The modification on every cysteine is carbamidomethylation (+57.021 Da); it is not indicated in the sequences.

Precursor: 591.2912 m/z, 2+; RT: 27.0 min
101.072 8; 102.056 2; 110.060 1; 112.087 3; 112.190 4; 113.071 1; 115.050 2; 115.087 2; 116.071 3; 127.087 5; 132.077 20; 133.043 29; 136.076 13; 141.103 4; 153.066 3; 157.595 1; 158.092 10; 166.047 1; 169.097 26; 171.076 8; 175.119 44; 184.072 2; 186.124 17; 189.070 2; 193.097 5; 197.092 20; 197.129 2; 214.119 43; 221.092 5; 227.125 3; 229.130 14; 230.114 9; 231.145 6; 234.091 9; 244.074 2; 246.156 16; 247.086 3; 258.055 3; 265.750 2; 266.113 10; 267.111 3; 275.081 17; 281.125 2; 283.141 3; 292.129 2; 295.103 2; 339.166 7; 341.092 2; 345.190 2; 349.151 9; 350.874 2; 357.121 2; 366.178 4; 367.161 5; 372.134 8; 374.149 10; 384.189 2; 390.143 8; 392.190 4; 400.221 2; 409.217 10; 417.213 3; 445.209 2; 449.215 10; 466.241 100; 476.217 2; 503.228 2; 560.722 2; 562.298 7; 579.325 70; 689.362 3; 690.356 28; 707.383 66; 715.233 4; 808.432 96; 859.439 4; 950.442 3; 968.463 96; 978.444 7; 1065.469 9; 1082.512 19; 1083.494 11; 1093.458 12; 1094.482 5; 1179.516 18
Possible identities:
- VNCTQLGYAR | 0.99
PTMs: only the fixed ones
Formula: C49H80N16O16S
Theoretical neutral mass: 1180.5659 Da
Intensity explained: 77%
Bonds covered: 9 of 9
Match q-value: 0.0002
Protein match: 3-oxoacyl-[acyl-carrier protein] reductase (fabG, S6A3A6)
Order taken from the database: none
Ions assigned:
101.072 Imm-Q
112.087 Imm-R-NH3
133.043 Imm-C(cam)
136.076 Imm-Y
158.092 y1-NH3
175.119 y1
186.124 a2
193.097 internal GY-CO
197.092 b2-NH3
214.119 b2
221.092 internal GY
229.130 y2-NH3
230.114 internal TQ
246.156 y2
247.086 internal NC-CO
275.081 internal NC
292.129 internal GYA
357.121 b3-NH3
372.134 internal CTQ-H2O
374.149 b3
390.143 internal CTQ
392.190 y3-NH3
400.221 internal TQLG
409.217 y3
449.215 y4-NH3
466.241 y4
476.217 y8-NH3++
503.228 internal CTQL
562.298 y5-NH3
579.325 y5
690.356 y6-NH3
707.383 y6
808.432 y7
968.463 y8
1065.469 y9-NH3
1082.512 y9

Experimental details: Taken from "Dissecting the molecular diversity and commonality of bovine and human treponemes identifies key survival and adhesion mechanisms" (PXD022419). The sample: organism: Treponema pedis; material: cell pellet. Cleavage enzyme: trypsin. Acquisition instrument: Q Exactive.